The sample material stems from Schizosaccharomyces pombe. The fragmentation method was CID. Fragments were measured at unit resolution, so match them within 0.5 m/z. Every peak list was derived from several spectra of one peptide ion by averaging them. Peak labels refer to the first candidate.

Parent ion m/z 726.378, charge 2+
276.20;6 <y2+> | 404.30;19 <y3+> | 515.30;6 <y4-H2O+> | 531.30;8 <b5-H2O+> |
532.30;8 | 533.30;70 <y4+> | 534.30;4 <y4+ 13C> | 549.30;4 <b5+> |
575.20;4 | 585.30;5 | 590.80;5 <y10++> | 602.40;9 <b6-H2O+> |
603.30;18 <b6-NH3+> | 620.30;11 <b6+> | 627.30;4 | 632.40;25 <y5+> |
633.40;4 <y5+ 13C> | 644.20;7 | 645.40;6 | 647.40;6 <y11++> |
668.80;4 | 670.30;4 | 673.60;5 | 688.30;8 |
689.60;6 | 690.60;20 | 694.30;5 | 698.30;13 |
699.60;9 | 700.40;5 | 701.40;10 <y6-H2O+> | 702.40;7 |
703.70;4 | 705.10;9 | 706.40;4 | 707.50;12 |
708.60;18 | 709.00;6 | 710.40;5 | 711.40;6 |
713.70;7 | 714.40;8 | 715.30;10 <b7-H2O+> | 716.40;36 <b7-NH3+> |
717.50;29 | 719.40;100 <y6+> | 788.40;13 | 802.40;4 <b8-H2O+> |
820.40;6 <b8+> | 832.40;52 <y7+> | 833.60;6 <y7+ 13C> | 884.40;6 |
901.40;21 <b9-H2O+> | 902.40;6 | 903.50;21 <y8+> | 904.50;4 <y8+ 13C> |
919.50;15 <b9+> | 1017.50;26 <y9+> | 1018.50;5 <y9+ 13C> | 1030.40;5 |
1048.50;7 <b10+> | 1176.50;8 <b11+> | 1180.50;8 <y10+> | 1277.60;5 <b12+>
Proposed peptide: ASLYNAISVEQTR - 99%
Formula: C62H102N18O22
Theoretical neutral mass: 1450.7416 Da
Cleavages seen: 11 of 12
From protein: Putative phosphoserine aminotransferase (SPAC1F12.07, Q10349)
Residues: 362-374